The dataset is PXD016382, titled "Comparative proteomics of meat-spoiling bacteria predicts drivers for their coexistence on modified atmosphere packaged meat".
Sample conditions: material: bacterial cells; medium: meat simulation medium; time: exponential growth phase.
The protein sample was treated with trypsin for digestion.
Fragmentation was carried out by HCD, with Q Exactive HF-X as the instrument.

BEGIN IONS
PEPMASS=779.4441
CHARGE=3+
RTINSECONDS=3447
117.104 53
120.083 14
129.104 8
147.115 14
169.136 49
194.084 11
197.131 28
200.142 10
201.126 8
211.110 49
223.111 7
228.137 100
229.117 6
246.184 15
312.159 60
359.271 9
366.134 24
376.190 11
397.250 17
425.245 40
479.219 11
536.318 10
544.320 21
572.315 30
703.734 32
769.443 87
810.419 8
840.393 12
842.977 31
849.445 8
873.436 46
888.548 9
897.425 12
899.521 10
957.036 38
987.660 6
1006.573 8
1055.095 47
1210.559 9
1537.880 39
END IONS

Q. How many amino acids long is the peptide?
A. Length: 21 residues.

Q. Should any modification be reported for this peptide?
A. No modification to report.

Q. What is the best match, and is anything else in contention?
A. VQPVDLFPQTSHVESVTLLVK
How sure: 99%
Lower-ranked matches: nothing close

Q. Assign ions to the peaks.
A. {"y1": 147.115, "y2": 246.184, "y3": 359.271, "y8": 888.548, "y14": 1537.880, "y14++": 769.443, "y15++": 842.977, "y16++": 899.521, "y17++": 957.036, "y18++": 1006.573, "y19++": 1055.095, "y19+++": 703.734, "b2": 228.137, "y1-H2O": 129.104, "b2-NH3": 211.110, "a2": 200.142, "internal PV-CO": 169.136, "internal PV": 197.131, "internal VT": 201.126, "internal PVD": 312.159, "internal DLF": 376.190, "internal PVDL": 425.245, "internal PVDLF": 572.315, "imm(F)": 120.083}